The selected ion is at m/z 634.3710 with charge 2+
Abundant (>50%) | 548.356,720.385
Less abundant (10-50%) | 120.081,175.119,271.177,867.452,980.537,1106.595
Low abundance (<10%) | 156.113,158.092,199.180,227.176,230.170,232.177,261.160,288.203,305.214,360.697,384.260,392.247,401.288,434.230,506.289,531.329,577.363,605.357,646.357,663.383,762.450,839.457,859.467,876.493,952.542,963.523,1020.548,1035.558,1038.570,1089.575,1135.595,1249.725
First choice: (+304.21)-SNVDFLLR 99%
Mods: a TMTpro tag on the N-terminus | Calculated monoisotopic mass: 1266.7257 Da | Explained intensity: 80% | Bonds covered: 7 of 7 | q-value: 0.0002 | Protein match: Methylcrotonoyl-CoA carboxylase subunit alpha, mitochondrial (Mccc1, Q99MR8) | Protein positions: 461-468 | Neutral mass: 1266.727 Da | Residues whose order the peaks leave open: none
Interpreted peaks: 120.081 imm. F; 158.092 y1-NH3+; 175.119 y1+; 199.180 int. LL-CO; 227.176 int. LL; 261.160 int. FL; 271.177 y2-NH3+; 288.203 y2+; 305.214 cleaved tag; 384.260 y3-NH3+; 392.247 b1+; 401.288 y3+; 506.289 b2+; 531.329 y4-NH3+; 548.356 y4+; 577.363 a3+; 605.357 b3+; 646.357 y5-NH3+; 663.383 y5+; 720.385 b4+; 762.450 y6+; 839.457 a5+; 859.467 y7-NH3+; 867.452 b5+; 876.493 y7+; 952.542 a6+; 980.537 b6+

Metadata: The sample derives from Mus musculus. Conditions of this sample: strain: C57BL/6J; genotype: wild type; mixed in run: ages 6, 15, 24 and 30 months. Proteolytic enzyme: trypsin. Acquisition was done on Orbitrap Fusion Lumos.